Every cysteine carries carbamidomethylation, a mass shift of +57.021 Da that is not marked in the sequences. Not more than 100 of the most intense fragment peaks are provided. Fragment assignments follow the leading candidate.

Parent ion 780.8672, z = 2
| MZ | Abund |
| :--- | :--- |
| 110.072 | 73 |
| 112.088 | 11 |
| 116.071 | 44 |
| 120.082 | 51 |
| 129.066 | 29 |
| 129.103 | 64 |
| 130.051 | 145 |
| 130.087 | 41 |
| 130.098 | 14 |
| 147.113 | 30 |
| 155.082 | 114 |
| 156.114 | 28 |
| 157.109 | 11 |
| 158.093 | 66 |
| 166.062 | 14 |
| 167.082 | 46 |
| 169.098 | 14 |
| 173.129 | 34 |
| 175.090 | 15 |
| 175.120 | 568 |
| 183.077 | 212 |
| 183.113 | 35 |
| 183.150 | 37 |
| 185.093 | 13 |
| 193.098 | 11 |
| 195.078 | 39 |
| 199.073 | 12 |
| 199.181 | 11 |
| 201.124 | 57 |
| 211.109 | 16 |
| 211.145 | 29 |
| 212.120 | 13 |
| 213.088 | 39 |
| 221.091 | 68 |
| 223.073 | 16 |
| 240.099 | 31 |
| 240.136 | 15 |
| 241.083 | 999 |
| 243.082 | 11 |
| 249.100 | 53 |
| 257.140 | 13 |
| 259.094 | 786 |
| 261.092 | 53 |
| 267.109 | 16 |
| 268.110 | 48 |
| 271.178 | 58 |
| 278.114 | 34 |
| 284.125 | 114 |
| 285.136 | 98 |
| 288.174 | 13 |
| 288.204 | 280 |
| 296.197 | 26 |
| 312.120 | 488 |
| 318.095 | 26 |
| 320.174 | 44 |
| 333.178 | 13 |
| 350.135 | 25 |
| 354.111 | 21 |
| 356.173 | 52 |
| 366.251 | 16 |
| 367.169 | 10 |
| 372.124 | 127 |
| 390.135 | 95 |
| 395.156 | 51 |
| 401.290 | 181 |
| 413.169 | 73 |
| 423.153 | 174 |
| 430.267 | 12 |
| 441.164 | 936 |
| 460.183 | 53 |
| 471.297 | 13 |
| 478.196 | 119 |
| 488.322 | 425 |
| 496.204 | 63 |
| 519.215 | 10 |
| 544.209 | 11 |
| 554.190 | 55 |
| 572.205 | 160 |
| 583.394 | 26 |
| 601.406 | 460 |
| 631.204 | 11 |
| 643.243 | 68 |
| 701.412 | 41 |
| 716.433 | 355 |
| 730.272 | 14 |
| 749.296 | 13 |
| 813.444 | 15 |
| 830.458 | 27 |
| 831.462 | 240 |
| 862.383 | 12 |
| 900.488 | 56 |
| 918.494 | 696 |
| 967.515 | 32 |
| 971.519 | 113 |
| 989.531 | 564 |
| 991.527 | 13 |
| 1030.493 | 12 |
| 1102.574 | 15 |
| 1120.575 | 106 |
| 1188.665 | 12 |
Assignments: y1 +R 175.120 | y2 +I 288.204 | y3 +L 401.290 | y4 +S 488.322 | y5 +L 601.406 | y6 +D 716.433 | y7 +D 831.462 | y8 +S 918.494 | y9 +A 989.531 | y10 +M 1120.575 | b2 +(pyro)-QA 183.077 | b3 +E 312.120 | b4 +E 441.164 | b5 +M 572.205 | b6 +A 643.243 | b7 +S 730.272 | y1-H2O 157.109 | y1-NH3 158.093 | y2-NH3 271.178 | y4-NH3 471.297 | y5-H2O 583.394 | y7-H2O 813.444 | y8-H2O 900.488 | y9-H2O 971.519 | b4-H2O 423.153 | b5-H2O 554.190 | a2 155.082 | a3 284.125 | a4 413.169 | a5 544.209 | internal LS-CO 173.129 | internal LS-H2O 183.113 | internal LS 201.124 | internal EE-H2O 241.083 | internal EM-H2O 243.082 | internal EE 259.094 | internal EM 261.092 | internal SDD 318.095 | internal EEM-H2O 372.124 | internal EEM 390.135 | imm(R-NH3) 112.088
Possible peptides:
1. (pyro)-QAEEMASDDLSLIR | 0.99
PTMs: cyclisation to pyroglutamate on the N-terminus; Chemical formula: C64H105N17O26S; Precursor mass error: +3.9 ppm; Explained intensity: 82%; Bond coverage: 12 of 13; Protein match: Baculoviral IAP repeat-containing protein 2 (BIRC2, Q13490); Location: 449-462; Species: Homo sapiens; Measured neutral mass: 1559.720 Da

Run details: Biological source: Homo sapiens. The enzyme used for digestion was trypsin. Method used for fragmentation: HCD.